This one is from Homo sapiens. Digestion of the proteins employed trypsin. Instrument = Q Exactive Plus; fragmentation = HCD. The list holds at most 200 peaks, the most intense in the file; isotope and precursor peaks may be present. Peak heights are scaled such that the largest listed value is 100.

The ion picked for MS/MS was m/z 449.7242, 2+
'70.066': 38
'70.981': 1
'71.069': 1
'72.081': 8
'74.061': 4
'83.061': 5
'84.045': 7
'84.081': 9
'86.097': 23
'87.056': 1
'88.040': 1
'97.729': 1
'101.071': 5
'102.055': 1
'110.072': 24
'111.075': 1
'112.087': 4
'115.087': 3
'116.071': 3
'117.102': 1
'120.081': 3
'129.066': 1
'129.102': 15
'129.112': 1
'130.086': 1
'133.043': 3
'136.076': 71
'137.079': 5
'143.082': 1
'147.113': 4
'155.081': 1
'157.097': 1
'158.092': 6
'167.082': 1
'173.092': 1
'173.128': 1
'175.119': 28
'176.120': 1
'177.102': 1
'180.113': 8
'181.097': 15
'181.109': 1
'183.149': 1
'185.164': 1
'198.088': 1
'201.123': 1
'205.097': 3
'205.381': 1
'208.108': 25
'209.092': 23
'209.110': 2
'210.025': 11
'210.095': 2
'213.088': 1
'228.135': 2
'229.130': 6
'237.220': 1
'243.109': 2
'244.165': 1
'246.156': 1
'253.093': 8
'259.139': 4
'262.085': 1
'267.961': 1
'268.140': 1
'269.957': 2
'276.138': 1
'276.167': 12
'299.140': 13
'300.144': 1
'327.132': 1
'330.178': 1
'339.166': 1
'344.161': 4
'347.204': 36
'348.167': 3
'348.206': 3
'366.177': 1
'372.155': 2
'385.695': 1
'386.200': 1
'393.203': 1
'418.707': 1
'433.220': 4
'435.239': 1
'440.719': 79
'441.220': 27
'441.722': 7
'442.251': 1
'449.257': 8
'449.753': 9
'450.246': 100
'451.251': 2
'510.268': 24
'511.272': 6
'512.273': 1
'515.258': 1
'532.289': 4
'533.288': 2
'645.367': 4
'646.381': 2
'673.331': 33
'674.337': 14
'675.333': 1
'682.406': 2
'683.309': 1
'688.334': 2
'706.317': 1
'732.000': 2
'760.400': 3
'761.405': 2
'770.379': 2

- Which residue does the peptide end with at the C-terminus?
  Arginine, R.

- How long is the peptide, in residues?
  It has 7 residues.

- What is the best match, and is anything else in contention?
  QPYYATR
Conf.: confident
Competing matches: none

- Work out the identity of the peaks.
  175.12 (y1), 276.17 (y2), 347.20 (y3), 510.27 (y4), 673.33 (y5), 770.38 (y6), 385.70 (y6^2), 158.09 (y1-NH3), 259.14 (y2-NH3), 330.18 (y3-NH3), 208.11 (b2-H2O), 209.09 (b2-NH3), 372.16 (b3-NH3), 706.32 (b6-H2O), 101.07 (a1), 440.72 (precursor-H2O^2), 155.08 (int. AT-H2O), 173.09 (int. AT), 299.14 (int. YY-CO), 327.13 (int. YY), 70.07 (P immonium), 74.06 (T immonium), 84.05 (Q-NH3 immonium), 112.09 (R-NH3 immonium), 129.11 (R immonium), 136.08 (Y immonium), 71.07 (P immonium isotope), 137.08 (Y immonium isotope), 176.12 (y1 isotope), 209.11 (b2-H2O isotope), 210.10 (b2-NH3 isotope), 300.14 (int. YY-CO isotope), 348.21 (y3 isotope), 386.20 (y6^2 isotope), 441.22 (precursor-H2O^2 isotope), 441.72 (precursor-H2O^2 2nd isotope), 511.27 (y4 isotope), 512.27 (y4 2nd isotope), 674.34 (y5 isotope)

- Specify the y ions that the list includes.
  y1, y2, y3, y4, y5 and y6.

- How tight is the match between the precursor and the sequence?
  Theoretical m/z 449.7245; mass error -0.7 ppm.

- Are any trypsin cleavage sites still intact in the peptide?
  Zero missed sites.